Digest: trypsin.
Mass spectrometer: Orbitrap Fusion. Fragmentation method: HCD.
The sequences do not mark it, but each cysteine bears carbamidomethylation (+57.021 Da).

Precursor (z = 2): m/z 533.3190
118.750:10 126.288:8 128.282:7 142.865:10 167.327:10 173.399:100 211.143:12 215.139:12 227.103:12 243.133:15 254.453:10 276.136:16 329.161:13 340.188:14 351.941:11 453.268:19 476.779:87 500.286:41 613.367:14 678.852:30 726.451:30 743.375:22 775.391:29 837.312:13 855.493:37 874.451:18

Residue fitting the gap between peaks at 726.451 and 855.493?
The interval measures 129.042 and matches glutamate (E), residue mass 129.043.

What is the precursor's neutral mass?
1064.623 Da [(m/z − 1.00728) × 2].

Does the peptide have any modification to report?
None.

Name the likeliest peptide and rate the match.
1. LPELLPLDR - 99%

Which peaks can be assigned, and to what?
211.14	b2
215.14	int EL-28
227.10	int PE
243.13	int EL
340.19	b3
453.27	b4
476.78	y8^2
500.29	y4
613.37	y5
726.45	y6
855.49	y7